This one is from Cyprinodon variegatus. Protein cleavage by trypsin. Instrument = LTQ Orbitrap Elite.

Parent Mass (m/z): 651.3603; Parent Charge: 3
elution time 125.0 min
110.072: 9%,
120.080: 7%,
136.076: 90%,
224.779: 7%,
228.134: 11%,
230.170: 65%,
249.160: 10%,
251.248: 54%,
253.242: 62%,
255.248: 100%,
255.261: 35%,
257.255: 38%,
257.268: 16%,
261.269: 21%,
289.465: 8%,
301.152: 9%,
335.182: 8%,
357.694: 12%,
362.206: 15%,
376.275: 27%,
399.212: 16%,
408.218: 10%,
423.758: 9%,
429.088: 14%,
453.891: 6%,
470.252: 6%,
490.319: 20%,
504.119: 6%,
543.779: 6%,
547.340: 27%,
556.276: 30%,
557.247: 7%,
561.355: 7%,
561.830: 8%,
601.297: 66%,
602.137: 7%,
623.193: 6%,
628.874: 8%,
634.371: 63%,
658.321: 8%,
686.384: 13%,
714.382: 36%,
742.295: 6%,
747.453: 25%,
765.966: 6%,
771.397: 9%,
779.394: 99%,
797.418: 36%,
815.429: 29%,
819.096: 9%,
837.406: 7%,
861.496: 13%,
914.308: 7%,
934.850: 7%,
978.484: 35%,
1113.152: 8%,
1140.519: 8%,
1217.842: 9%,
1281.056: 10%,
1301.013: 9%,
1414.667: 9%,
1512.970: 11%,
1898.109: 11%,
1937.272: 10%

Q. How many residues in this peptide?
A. 13 amino acid residues.

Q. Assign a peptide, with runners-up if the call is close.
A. (tmt)-C(cam)PNLTYLNLSGNK(tmt) - 99%

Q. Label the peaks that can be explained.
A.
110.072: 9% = ?,
120.080: 7% = ?,
136.076: 90% = imm. Y,
224.779: 7% = ?,
228.134: 11% = ?,
230.170: 65% = whole tag,
249.160: 10% = ?,
251.248: 54% = ?,
253.242: 62% = ?,
255.248: 100% = ?,
255.261: 35% = ?,
257.255: 38% = ?,
257.268: 16% = ?,
261.269: 21% = ?,
289.465: 8% = ?,
301.152: 9% = ?,
335.182: 8% = ?,
357.694: 12% = ?,
362.206: 15% = a1,
376.275: 27% = y1,
399.212: 16% = ?,
408.218: 10% = ?,
423.758: 9% = ?,
429.088: 14% = ?,
453.891: 6% = ?,
470.252: 6% = ?,
490.319: 20% = y2,
504.119: 6% = ?,
543.779: 6% = ?,
547.340: 27% = y3,
556.276: 30% = ?,
557.247: 7% = ?,
561.355: 7% = ?,
561.830: 8% = ?,
601.297: 66% = b3,
602.137: 7% = ?,
623.193: 6% = ?,
628.874: 8% = ?,
634.371: 63% = y4,
658.321: 8% = ?,
686.384: 13% = a4,
714.382: 36% = b4,
742.295: 6% = ?,
747.453: 25% = y5,
765.966: 6% = ?,
771.397: 9% = ?,
779.394: 99% = ?,
797.418: 36% = b5-H2O,
815.429: 29% = b5,
819.096: 9% = ?,
837.406: 7% = ?,
861.496: 13% = y6,
914.308: 7% = ?,
934.850: 7% = ?,
978.484: 35% = b6,
1113.152: 8% = ?,
1140.519: 8% = ?,
1217.842: 9% = ?,
1281.056: 10% = ?,
1301.013: 9% = ?,
1414.667: 9% = ?,
1512.970: 11% = ?,
1898.109: 11% = ?,
1937.272: 10% = ?

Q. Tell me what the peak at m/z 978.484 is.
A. The peak at m/z 978.484 is b6: the first 6 residues (CPNLTY), charge 1+.

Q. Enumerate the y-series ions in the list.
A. y1, y2, y3, y4, y5 and y6.

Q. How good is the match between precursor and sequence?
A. The computed m/z is 651.3607; the error is therefore -0.6 ppm.